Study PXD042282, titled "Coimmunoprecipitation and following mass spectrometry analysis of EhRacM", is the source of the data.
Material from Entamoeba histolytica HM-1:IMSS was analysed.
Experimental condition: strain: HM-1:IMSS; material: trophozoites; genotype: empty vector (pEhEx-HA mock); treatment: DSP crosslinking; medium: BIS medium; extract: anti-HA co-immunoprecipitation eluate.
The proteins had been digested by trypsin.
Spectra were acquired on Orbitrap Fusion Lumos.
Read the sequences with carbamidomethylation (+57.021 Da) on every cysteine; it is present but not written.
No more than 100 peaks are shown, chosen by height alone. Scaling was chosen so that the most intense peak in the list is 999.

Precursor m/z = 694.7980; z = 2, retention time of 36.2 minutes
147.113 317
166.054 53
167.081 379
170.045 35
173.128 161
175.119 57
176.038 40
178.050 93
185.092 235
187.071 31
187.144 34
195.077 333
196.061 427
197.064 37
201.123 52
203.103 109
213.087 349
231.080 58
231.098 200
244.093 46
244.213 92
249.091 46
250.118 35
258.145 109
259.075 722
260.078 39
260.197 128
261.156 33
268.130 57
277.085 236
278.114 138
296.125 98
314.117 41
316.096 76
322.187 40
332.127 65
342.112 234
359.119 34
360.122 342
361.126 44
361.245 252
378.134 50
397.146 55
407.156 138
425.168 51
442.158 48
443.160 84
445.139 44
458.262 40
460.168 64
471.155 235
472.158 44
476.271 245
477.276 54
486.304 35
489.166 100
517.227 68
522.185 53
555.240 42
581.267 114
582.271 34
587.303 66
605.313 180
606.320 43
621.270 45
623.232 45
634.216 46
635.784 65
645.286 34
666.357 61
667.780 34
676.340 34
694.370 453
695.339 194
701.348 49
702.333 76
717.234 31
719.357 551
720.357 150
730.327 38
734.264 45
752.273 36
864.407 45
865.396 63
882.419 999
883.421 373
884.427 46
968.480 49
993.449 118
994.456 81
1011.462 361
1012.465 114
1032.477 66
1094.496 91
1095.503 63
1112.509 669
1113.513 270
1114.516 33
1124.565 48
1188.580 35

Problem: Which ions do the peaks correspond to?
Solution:
ion	m/z
y1 +K	147.11
y2 +L	260.20
y3 +T	361.25
y4 +D	476.27
y5 +E	605.31
y6 +N	719.36
y7 +Y	882.42
y8 +E	1011.46
y9 +T	1112.51
b2 +EM(ox)	277.09
b3 +T	378.13
y4-H2O	458.26
y5-H2O	587.30
y6-H2O	701.35
y6-NH3	702.33
y7-H2O	864.41
y7-NH3	865.40
y8-H2O	993.45
y9-H2O	1094.50
y10-H2O^2	621.27
b2-CH4SO	213.09
b2-H2O	259.08
b3-H2O	360.12
b4-H2O	489.17
a2	249.09
TE-CO internal	203.10
TE internal	231.10
NE internal	244.09
YN-CO internal	250.12
YN internal	278.11
NED internal	359.12
EYN internal	407.16
NEDT internal	460.17
YNED internal	522.19
b2-H2O 13C	260.08
b3-H2O 13C	361.13
y4 13C	477.28
y5 13C	606.32
y6 13C	720.36
y7 13C	883.42
y7 13C2	884.43
y8-H2O 13C	994.46
y8 13C	1012.47
y9-H2O 13C	1095.50
y9 13C	1113.51
y9 13C2	1114.52

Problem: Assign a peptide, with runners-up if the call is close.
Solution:
1. EM(ox)TEYNEDTLK (99%)

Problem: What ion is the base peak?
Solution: It is y7 at m/z 882.419: the last 7 residues (YNEDTLK), charge 1+.

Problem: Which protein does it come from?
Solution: von willebrand factor type a domain containing protein (EHI_049820, C4LUI1), residues 264 to 274 (other genes whose proteins hold it: 3).

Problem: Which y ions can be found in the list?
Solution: y1, y2, y3, y4, y5, y6, y7, y8 and y9.

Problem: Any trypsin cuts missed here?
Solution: Zero missed sites.